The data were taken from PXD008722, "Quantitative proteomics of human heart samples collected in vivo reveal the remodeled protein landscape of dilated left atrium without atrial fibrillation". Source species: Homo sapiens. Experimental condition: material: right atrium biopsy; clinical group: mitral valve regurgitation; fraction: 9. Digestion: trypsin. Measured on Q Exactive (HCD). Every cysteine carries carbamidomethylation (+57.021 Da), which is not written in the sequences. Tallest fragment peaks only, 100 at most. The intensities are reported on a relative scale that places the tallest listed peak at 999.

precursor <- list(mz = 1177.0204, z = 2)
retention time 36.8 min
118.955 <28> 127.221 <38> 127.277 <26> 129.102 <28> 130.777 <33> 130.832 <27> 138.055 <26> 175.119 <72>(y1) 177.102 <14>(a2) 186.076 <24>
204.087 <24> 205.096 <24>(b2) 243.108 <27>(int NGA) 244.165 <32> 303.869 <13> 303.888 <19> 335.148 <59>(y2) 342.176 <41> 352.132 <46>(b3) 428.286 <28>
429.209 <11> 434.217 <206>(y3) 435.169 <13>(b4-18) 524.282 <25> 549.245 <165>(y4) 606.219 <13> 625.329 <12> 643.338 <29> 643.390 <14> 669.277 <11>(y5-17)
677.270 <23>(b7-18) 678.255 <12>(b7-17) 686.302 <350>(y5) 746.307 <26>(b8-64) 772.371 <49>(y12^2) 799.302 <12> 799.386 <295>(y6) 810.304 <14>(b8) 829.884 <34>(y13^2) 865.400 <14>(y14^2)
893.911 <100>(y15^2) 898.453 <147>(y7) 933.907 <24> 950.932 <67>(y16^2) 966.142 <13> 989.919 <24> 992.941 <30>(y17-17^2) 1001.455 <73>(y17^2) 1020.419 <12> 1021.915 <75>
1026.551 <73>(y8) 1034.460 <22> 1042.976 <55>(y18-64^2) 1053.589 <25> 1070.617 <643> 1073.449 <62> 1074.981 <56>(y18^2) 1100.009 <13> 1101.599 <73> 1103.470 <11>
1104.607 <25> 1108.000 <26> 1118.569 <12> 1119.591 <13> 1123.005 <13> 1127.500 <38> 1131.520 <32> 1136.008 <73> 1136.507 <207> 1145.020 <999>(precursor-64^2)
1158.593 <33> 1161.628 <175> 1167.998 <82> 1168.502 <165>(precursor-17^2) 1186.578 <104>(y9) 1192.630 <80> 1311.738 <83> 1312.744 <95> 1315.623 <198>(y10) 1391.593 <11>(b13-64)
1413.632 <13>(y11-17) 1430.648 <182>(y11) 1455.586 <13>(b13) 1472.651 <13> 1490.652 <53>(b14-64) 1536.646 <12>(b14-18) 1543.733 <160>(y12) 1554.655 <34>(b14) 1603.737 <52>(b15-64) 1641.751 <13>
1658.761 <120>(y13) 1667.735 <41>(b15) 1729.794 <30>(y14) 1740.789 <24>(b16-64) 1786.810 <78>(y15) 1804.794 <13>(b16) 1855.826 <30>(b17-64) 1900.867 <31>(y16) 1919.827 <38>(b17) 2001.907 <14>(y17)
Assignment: GFM[+15.9949]TNGADIDECKVIHDVCR
P(correct): 0.99
Other possibilities: none close
Mods: oxidation on M3
Calculated monoisotopic mass: 2352.0297 Da
Precursor error: -1.5 ppm
Share of listed intensity explained: 64%
Bonds covered: 18 of 19
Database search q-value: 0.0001
Source protein: Fibrillin-1 (FBN1, P35555)
Location: 2395-2414